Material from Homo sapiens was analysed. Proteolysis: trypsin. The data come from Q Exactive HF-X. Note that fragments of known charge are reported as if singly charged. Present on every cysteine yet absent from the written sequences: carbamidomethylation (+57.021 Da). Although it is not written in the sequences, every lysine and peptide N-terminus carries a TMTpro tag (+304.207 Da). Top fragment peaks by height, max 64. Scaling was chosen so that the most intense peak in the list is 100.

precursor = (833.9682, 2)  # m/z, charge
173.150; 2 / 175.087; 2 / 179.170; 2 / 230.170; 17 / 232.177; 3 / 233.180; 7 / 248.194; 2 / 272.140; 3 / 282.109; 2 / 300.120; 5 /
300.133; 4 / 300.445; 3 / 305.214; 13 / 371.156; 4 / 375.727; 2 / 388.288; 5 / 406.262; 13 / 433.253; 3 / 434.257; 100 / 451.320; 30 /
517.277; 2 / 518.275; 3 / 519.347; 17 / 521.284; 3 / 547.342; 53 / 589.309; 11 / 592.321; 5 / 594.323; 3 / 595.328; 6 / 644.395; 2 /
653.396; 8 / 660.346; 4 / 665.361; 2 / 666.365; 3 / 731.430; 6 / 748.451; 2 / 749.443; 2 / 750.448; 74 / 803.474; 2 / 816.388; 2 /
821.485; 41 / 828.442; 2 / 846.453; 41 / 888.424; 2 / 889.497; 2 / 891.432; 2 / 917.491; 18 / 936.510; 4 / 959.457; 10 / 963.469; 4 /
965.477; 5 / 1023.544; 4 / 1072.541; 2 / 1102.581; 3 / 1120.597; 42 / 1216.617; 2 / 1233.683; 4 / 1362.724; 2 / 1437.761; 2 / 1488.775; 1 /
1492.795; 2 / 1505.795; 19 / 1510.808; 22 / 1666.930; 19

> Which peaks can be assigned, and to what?
451.320,y1
653.396,y2
750.448,y3
821.485,y4
936.510,y5
1023.544,y6
1120.597,y7
1233.683,y8
434.257,b1
547.342,b2
644.395,b3
731.430,b4
846.453,b5
917.491,b6
1216.617,b8
803.474,y4-18
1102.581,y7-18
828.442,b5-18
406.262,a1
519.347,a2
889.497,a6
1666.930,prec
272.140,PW[+15.9949]-28 internal
282.109,PSD-18 internal
300.120,PSD internal
300.133,PW[+15.9949] internal
371.156,PSDA internal
305.214,intact tag

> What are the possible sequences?
EIPSDAPW[+15.9949]K (confidence 0.90)

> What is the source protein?
Amine oxidase [flavin-containing] B (MAOB, P27338), residues 128 to 136.

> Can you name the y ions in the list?
y1, y2, y3, y4, y5, y6, y7 and y8.